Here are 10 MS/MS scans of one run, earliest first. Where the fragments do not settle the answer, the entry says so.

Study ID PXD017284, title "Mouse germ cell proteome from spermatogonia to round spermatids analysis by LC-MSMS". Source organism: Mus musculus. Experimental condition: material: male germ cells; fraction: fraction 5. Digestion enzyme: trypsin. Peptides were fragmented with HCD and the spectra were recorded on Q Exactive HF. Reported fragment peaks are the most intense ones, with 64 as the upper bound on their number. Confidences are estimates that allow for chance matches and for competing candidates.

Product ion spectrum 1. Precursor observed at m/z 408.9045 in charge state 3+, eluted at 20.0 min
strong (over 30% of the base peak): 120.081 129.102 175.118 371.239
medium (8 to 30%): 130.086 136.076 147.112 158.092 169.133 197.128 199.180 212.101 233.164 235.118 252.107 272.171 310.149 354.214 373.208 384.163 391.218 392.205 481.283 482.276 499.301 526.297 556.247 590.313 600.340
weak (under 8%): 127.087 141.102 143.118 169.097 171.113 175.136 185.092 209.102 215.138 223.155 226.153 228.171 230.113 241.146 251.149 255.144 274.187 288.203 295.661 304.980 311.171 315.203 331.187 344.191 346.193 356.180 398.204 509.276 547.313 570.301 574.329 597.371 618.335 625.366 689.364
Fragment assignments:
mz,ion
175.12,y1
274.19,y2
371.24,y3
499.30,y4
600.34,y5
228.17,b2
315.20,b3
526.30,b5
625.37,b6
158.09,y1-NH3
354.21,y3-NH3
482.28,y4-NH3
509.28,b5-NH3
597.37,a6
311.17,internal-PNV
398.20,internal-VSPN
Candidate sequences: {"KVSPNVTQPVR": "almost certain, 99%"}
Modified residues: none
Chemical formula: C53H93N17O16
Precursor error: -5.7 ppm
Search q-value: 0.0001
Protein match: Polynucleotide 5'-hydroxyl-kinase NOL9 (Nol9, Q3TZX8)
Residues: 126-136

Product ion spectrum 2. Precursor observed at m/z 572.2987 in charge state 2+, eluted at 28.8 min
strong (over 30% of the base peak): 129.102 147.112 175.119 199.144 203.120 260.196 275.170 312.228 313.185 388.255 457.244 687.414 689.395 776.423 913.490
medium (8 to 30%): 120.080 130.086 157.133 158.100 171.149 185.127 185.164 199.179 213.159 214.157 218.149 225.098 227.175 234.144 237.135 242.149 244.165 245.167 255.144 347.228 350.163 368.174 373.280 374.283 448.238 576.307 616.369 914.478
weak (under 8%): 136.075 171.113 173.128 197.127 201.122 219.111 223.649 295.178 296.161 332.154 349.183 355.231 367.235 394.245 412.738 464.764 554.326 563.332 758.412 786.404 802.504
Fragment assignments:
mz,ion
175.12,y1
349.18,y3
576.31,y5
689.40,y6
776.42,y7
913.49,y8
457.24,y8++
368.17,b3
332.15,y3-NH3
758.41,y7-H2O
448.24,y8-H2O++
350.16,b3-H2O
203.12,a2
Candidate sequences: {"MVHSINLSSR": "almost certain, 99%"}
Modified residues: none
Chemical formula: C47H82N16O15S
Precursor error: -3.3 ppm
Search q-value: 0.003
Protein match: TRAF3-interacting protein 1 (Traf3ip1, Q149C2)
Residues: 615-624

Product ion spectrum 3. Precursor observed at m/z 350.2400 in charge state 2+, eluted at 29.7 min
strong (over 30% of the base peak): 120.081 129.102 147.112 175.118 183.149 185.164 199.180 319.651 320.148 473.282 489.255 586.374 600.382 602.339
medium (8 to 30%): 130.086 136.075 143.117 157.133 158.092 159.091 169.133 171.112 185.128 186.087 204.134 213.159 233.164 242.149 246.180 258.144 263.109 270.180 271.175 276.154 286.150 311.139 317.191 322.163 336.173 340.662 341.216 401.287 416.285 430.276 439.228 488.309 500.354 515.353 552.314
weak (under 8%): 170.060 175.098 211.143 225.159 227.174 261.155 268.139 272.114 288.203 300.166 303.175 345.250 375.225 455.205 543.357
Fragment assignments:
mz,ion
147.11,y1
246.18,y2
345.25,y3
416.29,y4
515.35,y5
185.13,b2
129.10,y1-H2O
130.09,y1-NH3
157.13,a2
Candidate sequences: {"LAVAVVK": "more likely than not, 80%", "IAVAVVK": "less likely, 10%"}
The I/L forms fit the peaks equally well.

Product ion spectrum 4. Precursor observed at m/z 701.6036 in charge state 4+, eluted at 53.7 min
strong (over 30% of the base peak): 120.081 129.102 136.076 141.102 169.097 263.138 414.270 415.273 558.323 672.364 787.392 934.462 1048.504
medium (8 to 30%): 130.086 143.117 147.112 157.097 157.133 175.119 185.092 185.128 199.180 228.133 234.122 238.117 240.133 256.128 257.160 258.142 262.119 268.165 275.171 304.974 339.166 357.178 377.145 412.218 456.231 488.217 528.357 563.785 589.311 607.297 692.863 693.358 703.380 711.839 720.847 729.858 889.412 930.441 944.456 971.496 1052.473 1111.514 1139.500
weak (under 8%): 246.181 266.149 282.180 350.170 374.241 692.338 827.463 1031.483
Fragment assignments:
mz,ion
147.11,y1
275.17,y2
374.24,y3
558.32,y5
672.36,y6
787.39,y7
934.46,y8
1048.50,y9
185.13,b2
282.18,b3
129.10,y1-H2O
130.09,y1-NH3
257.16,y2-H2O
258.14,y2-NH3
1031.48,y9-NH3
157.13,a2
238.12,internal-PAS-H2O
240.13,internal-APA
256.13,internal-PAS
357.18,internal-PAST
377.15,internal-NFD
412.22,internal-PSVQ
488.22,internal-PASTM
120.08,F immonium
Candidate sequences: {"LAPASTMASQRPVSSTGINFDNPSVQK": "highly likely, 90%"}
Modified residues: none
Chemical formula: C119H195N35O41S
Precursor error: -4.2 ppm
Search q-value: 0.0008
Protein match: Nuclear receptor coactivator 5 (Ncoa5, Q91W39)
Residues: 516-542

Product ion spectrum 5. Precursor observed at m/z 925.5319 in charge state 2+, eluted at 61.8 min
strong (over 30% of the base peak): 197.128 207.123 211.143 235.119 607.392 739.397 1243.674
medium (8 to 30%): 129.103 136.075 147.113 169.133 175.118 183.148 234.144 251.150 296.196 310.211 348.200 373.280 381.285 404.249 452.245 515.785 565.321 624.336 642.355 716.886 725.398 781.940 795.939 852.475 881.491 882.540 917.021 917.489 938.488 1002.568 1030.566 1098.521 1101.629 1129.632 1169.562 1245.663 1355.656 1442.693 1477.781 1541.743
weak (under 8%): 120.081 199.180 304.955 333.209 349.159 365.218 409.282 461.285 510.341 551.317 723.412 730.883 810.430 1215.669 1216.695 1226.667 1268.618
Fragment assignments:
mz,ion
147.11,y1
373.28,y3
510.34,y4
607.39,y5
642.36,b6
917.49,b8
1030.57,b9
515.79,b9++
1129.63,b10
565.32,b10++
1243.67,b11
1477.78,b13
739.40,b13++
795.94,b14++
852.48,b15++
129.10,y1-H2O
730.88,b13-NH3++
1002.57,a9
917.02,precursor-NH3++
348.20,internal-PHL
349.16,internal-NPH
461.29,internal-PHLL
120.08,F immonium
Candidate sequences: {"RVLSGEFQIVNPHLLK": "almost certain, 99%"}
Modified residues: none
Chemical formula: C85H140N24O22
Precursor error: -4.4 ppm
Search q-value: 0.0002
Protein match: Ribonucleoside-diphosphate reductase large subunit (Rrm1, P07742)
Residues: 628-643

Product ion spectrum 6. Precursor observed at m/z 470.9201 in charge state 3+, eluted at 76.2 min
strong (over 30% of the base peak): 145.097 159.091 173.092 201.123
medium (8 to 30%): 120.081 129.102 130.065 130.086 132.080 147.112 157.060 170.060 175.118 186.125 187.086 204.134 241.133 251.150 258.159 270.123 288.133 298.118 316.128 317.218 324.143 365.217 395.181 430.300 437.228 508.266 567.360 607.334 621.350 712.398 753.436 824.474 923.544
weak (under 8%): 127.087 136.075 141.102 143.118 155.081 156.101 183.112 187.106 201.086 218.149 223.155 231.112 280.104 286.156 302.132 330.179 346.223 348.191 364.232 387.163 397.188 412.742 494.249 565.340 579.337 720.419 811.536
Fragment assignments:
mz,ion
147.11,y1
204.13,y2
317.22,y3
430.30,y4
567.36,y5
753.44,y6
824.47,y7
412.74,y7++
923.54,y8
173.09,b2
302.13,b3
129.10,y1-H2O
130.09,y1-NH3
186.13,y2-H2O
187.11,y2-NH3
155.08,b2-H2O
145.10,a2
201.09,internal-AE
223.16,internal-HL-CO
251.15,internal-HL
258.16,internal-WV-CO
286.16,internal-WV
288.13,internal-EW-CO
298.12,internal-EW-H2O
316.13,internal-EW
324.14,internal-WH
364.23,internal-HLL
387.16,internal-AEW
395.18,internal-AWH
437.23,internal-WHL
494.25,internal-VAWH
508.27,internal-AWHL
159.09,W immonium
Candidate sequences: {"TAEWVAWHLLGK": "almost certain, 99%"}
Modified residues: none
Chemical formula: C68H99N17O16
Precursor error: -5.0 ppm
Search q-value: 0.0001
Protein match: Thioredoxin domain-containing protein 16 (Txndc16, Q7TN22)
Residues: 290-301

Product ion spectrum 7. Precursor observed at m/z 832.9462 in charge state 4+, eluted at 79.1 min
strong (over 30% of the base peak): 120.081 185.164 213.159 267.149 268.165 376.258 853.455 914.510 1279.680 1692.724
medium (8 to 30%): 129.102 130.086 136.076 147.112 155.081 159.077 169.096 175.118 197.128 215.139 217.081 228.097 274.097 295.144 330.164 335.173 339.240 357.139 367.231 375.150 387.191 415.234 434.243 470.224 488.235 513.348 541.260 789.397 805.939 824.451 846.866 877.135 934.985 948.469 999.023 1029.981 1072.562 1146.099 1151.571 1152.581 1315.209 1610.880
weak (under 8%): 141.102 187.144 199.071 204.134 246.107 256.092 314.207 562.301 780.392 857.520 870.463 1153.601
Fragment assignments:
mz,ion
147.11,y1
335.17,y3
434.24,y4
1610.88,y14
805.94,y14++
870.46,y15++
934.99,y16++
999.02,y17++
1072.56,y18++
1146.10,y19++
1279.68,y22++
853.46,y22+++
1315.21,y23++
877.14,y23+++
213.16,b2
314.21,b3
129.10,y1-H2O
130.09,y1-NH3
185.16,a2
141.10,internal-AP-CO
159.08,internal-TG
169.10,internal-AP
187.14,internal-LT-CO
197.13,internal-LT-H2O
199.07,internal-SE-H2O
215.14,internal-LT
217.08,internal-SE
228.10,internal-TGS-H2O
246.11,internal-TGS
267.15,internal-FF-CO
268.17,internal-PAV
295.14,internal-FF
330.16,internal-SEL
375.15,internal-TGSE
415.23,internal-PAVF
562.30,internal-PAVFF
120.08,F immonium
Candidate sequences: {"VLTGSELAPAVFFKEEPPRPLQNNFIVGMK": "highly likely, 90%"}
Modified residues: none
Chemical formula: C154H242N38O42S
Precursor error: -4.0 ppm
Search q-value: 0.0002
Protein match: Scm polycomb group protein like 2 (Scml2, B1AVB3)
Residues: 125-154

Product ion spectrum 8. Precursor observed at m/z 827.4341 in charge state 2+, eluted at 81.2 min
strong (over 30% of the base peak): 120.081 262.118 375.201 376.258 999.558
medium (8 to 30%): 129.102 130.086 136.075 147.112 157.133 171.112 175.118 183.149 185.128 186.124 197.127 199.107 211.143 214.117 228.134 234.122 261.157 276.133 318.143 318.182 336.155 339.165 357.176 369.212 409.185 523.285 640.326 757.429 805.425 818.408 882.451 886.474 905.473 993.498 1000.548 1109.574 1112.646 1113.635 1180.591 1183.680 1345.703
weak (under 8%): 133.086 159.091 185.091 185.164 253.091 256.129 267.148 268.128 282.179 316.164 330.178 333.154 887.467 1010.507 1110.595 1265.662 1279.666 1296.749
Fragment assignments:
mz,ion
147.11,y1
905.47,y9
1180.59,y11
1279.67,y12
262.12,b2
375.20,b3
129.10,y1-H2O
130.09,y1-NH3
887.47,y9-H2O
234.12,a2
228.13,internal-GAV
333.15,internal-FQG
357.18,internal-GAVE
120.08,F immonium
Candidate sequences: {"NFLVFQGAVESIAMK": "highly likely, 90%"}
Modified residues: none
Chemical formula: C76H120N18O21S
Precursor error: -3.6 ppm
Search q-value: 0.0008
Protein match: Structural maintenance of chromosomes protein 1A (Smc1a, Q9CU62)
Residues: 132-146

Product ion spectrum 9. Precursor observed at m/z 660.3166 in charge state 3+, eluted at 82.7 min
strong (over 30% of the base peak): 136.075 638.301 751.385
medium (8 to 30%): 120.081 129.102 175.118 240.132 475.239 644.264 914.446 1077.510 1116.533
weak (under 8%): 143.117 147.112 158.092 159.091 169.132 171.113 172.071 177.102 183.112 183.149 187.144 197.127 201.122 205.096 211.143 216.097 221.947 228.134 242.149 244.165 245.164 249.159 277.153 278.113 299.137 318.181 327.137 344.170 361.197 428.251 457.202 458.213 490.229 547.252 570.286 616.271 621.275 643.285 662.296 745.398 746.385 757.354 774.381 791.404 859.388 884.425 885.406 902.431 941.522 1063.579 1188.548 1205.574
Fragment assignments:
mz,ion
175.12,y1
361.20,y2
475.24,y3
638.30,y4
751.39,y5
914.45,y6
1077.51,y7
1205.57,y8
205.10,b2
318.18,b3
490.23,b5
547.25,b6
774.38,b8
902.43,b9
158.09,y1-NH3
344.17,y2-NH3
458.21,y3-NH3
621.28,y4-NH3
1188.55,y8-NH3
643.29,b7-H2O
644.26,b7-NH3
757.35,b8-NH3
884.43,b9-H2O
885.41,b9-NH3
177.10,a2
746.39,a8
143.12,internal-GI-CO
171.11,internal-GI
172.07,internal-GN
228.13,internal-NL
242.15,internal-LQ
249.16,internal-YL-CO
277.15,internal-YL
278.11,internal-YN
120.08,F immonium
136.08,Y immonium
159.09,W immonium
Candidate sequences: {"FGIGDGNLQYYLYNWR": "almost certain, 99%"}
Modified residues: none
Chemical formula: C94H127N23O25
Precursor error: -4.7 ppm
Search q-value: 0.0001
Protein match: Glycylpeptide N-tetradecanoyltransferase 2 (Nmt2, O70311)
Residues: 500-515

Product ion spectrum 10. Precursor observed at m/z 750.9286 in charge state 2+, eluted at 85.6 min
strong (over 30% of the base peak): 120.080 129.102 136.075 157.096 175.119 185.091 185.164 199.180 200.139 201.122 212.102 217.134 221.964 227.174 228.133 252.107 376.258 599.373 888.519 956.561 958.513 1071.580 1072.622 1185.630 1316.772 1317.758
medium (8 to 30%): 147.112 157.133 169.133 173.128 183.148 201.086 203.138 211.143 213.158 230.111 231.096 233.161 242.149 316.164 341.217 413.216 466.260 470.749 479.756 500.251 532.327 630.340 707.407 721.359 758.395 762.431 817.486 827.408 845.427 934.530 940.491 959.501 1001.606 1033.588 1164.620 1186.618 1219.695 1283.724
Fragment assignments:
mz,ion
175.12,y1
532.33,y4
817.49,y7
888.52,y8
1001.61,y9
1219.70,y11
1316.77,y12
707.41,y13++
185.09,b2
500.25,b5
157.10,a2
316.16,internal-PFA
413.22,internal-PPFA
120.08,F immonium
Candidate sequences: {"SPPFALATALPFLR": "almost certain, 99%"}
Modified residues: none
Chemical formula: C73H113N17O17
Precursor error: -4.9 ppm
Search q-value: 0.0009
Protein match: UBX domain-containing protein 2A (Ubxn2a, Q99KJ0)
Residues: 213-226